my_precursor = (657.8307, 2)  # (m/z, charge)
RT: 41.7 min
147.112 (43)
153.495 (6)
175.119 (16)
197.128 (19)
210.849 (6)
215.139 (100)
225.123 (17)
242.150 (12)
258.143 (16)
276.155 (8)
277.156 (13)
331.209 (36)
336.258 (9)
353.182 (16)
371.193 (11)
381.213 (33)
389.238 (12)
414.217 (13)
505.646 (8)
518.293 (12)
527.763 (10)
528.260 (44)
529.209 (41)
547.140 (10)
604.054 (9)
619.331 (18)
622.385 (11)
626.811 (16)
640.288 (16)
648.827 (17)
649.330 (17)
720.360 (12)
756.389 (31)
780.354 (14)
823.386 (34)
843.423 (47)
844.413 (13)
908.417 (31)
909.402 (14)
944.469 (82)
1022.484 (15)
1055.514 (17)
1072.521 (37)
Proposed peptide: ELQTSHTELEK
Estimated probability: 0.99
Other contenders: n/a
Modifications: none; Monoisotopic mass: 1313.6463 Da; Precursor mass error: +0.4 ppm; Intensity explained: 65%; Bonds covered: 8 of 10; From protein: Large Ala/Glu-rich protein (Bd1169, Q6MNR9); Protein positions: 446-456; Measured neutral mass: 1313.647 Da; Residues the ladder does not order: E1-L2, T7-E8
Ion assignments: {"y1 +K": 147.112, "y2 +E": 276.155, "y3 +L": 389.238, "y5 +TE": 619.331, "y6 +H": 756.389, "y7 +S": 843.423, "y8 +T": 944.469, "y9 +Q": 1072.521, "b3 +ELQ": 371.193, "y2-H2O": 258.143, "y9-NH3": 1055.514, "y9-H2O++": 527.763, "y9-NH3++": 528.260, "b2-H2O": 225.123, "b3-H2O": 353.182, "b7-NH3": 780.354, "b8-H2O": 908.417, "b8-NH3": 909.402, "b9-NH3": 1022.484, "a2": 215.139, "p-H2O++": 648.827, "internal LQ": 242.150, "p-H2O++ iso1": 649.330}

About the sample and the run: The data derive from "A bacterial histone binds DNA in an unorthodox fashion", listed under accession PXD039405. Conditions of this sample: organism: Bdellovibrio bacteriovorus; material: cells; extract: whole cell extract; method: Q Exactive, HCD, 120 min gradient. The proteins had been digested by trypsin. Frag. method: HCD.